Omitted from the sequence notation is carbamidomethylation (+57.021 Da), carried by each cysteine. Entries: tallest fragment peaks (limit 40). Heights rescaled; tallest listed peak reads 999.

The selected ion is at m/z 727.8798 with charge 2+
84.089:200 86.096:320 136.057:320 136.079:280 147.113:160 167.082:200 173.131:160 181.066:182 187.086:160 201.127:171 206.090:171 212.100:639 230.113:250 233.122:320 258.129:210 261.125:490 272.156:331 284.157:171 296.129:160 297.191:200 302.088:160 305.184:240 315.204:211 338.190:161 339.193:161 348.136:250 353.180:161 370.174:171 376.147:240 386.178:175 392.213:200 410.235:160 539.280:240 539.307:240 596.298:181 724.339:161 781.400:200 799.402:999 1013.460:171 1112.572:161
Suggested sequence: ATGLVVDPYFSGTK [99%]
Mods: none; Theoretical neutral mass: 1453.7453 Da; Precursor mass error: -0.2 ppm; Cleavages seen: 7 of 13; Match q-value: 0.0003; Protein match: Glycerol kinase (glpK, A6TFR2); Residues: 128-141; Residues whose order the peaks leave open: A1-G3, V5-D7, P8-Y9, G12-T13
Matched peaks:
y7: 799.402
b3-H2O: 212.100
imm L/I: 86.096
b3: 230.113
y3: 305.184
y5: 539.280
y4: 392.213
y7-H2O: 781.400
y10: 1112.572
y1: 147.113

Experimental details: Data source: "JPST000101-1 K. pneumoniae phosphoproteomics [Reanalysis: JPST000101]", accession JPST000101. Organism of origin: Klebsiella pneumoniae. Sample conditions: extract: phosphopeptide enrichment. Enzyme used for proteolysis: trypsin. Instrument = TripleTOF 5600.